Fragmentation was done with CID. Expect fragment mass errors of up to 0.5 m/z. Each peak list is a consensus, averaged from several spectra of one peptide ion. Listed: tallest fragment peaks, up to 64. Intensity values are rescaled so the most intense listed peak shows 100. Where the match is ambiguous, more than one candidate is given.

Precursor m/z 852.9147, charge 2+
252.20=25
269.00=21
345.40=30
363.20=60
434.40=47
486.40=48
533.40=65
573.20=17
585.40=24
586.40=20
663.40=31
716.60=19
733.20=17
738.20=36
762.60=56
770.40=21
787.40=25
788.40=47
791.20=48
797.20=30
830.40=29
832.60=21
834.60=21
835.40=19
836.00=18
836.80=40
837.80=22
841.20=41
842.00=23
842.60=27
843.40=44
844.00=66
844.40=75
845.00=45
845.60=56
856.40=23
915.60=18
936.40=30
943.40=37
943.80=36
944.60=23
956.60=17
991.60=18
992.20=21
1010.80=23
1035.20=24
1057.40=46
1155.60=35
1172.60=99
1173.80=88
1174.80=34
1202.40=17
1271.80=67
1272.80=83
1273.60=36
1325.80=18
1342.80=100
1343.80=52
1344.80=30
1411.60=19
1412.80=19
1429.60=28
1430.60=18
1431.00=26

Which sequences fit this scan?
AREEVMNLNDVASKE - 99%

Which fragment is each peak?
345.40	y(3)-H2O
363.20	y(3)
434.40	y(4)
486.40	b(4)
533.40	y(5)
585.40	b(5)
716.60	b(6)
762.60	y(7)
830.40	b(7)
844.40	precursor-H2O++
915.60	a(8)
943.80	b(8)
1172.60	b(10)
1271.80	b(11)
1325.80	b(12)-NH3
1342.80	b(12)
1343.80	b(12) 13C
1412.80	b(13)-NH3
1429.60	b(13)
1430.60	b(13) 13C